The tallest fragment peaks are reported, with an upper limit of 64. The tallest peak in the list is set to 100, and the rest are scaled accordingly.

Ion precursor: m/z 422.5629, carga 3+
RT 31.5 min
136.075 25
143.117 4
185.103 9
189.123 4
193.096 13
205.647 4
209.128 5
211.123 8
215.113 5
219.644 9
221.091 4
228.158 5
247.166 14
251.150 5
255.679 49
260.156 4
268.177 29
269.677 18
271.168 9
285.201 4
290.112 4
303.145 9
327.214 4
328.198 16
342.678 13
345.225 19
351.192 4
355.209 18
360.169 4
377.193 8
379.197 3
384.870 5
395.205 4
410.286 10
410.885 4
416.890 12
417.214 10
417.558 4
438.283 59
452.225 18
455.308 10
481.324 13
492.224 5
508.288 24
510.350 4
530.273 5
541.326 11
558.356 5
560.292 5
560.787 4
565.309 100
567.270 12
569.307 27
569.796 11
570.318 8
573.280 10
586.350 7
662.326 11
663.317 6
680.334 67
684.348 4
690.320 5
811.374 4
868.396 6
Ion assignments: 136.075 [imm. Y] | 189.123 [y2+] | 193.096 [GY-CO internal] | 219.644 [b4-NH3++] | 221.091 [GY internal] | 228.158 [b4++] | 268.177 [b2-NH3+] | 285.201 [b2+] | 327.214 [y3-H2O+] | 328.198 [y3-NH3+] | 342.678 [b6-NH3++] | 345.225 [y3+] | 351.192 [b6++] | 377.193 [GYR internal] | 416.890 [prec-NH3+++] | 438.283 [b4-NH3+] | 452.225 [b8-H2O++] | 455.308 [b4+] | 508.288 [y4+] | 530.273 [b9-H2O++] | 558.356 [a5+] | 560.292 [y10-H2O++] | 560.787 [y10-NH3++] | 565.309 [y5+] | 586.350 [b5+] | 662.326 [y6-H2O+] | 663.317 [y6-NH3+] | 680.334 [y6+] | 684.348 [b6-NH3+] | 811.374 [y7+] | 868.396 [y8+]
Assignment: KRLGMDGYRGI
Posterior probability: 99%
PTMs: none; Backbone bonds with an ion: 8 of 10; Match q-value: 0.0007; Taxon: Homo sapiens; Measured neutral mass: 1264.667 Da; Residues whose order the peaks leave open: K1-R2, G10-I11

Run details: organism=Homo sapiens. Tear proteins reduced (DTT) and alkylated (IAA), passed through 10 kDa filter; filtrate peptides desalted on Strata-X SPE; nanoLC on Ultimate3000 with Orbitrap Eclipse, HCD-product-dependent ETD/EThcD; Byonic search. The analysis was done without digesting the sample with a protease. Spectra were recorded on Orbitrap Eclipse using HCD fragmentation.